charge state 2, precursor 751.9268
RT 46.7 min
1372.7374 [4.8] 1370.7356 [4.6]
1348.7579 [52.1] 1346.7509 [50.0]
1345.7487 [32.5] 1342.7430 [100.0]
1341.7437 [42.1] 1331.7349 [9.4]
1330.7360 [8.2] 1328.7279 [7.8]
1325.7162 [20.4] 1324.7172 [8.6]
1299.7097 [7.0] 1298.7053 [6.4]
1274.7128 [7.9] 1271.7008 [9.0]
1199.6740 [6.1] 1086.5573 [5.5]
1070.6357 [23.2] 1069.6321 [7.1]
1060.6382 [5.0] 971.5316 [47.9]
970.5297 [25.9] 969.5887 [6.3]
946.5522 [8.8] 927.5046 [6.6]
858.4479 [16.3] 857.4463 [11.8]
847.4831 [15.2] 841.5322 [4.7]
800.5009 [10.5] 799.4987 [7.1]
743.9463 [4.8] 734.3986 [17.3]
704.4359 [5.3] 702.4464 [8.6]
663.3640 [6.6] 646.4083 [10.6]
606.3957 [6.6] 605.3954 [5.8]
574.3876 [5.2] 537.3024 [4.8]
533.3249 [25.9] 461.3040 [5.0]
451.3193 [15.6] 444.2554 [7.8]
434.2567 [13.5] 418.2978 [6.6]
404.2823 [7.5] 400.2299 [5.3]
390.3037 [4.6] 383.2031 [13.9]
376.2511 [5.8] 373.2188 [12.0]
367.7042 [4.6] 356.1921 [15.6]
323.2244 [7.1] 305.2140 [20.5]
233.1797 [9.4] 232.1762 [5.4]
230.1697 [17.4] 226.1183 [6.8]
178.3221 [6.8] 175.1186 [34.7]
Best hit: [TMTpro]-LDIPTGTTPQR - 99%
Mods: a TMTpro tag on the N-terminus | Formula: C59[13C]7H112N16[15N]2O21 | Calculated mass: 1501.8425 Da | Error: -2.3 ppm | Share of listed intensity explained: 19% | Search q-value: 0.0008 | From protein: Kinesin-like protein KIF11 (KIF11, P52732) | Protein's organism: Homo sapiens | Neutral mass: 1501.839 Da | Stretches of unproven order: P4-T8, P9-Q10
Assigned peaks:
- 175.1186: y1
- 305.2140: whole tag
- 383.2031: y3-NH3
- 390.3037: a1
- 400.2299: y3
- 418.2978: b1
- 533.3249: b2
- 646.4083: b3
- 857.4463: y8
- 970.5297: y9
- 1328.7279: b10
Probably mixed in: [TMTpro]-ETQALVLAPTR, 2+, precursor 751.94. Ions: y3 373.2188, y4 444.2554, b3 663.3640, b4 734.3986, b5 847.4831, b6 946.5522, y10 1069.6321

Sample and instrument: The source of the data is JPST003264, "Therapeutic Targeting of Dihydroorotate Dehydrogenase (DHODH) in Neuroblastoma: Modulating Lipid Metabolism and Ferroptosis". Source organism: Homo sapiens. Conditions of this sample: strain: SK-N-BE(2)C; material: cells; medium: DMEM with 10% fetal bovine serum; mixed conditions: Regorafenib vs DMSO vehicle, DHODH shRNA knockdown vs LacZ control; fraction: fraction 7. The proteins were cleaved with trypsin. Which instrument and fragmentation? Orbitrap Fusion Lumos and HCD.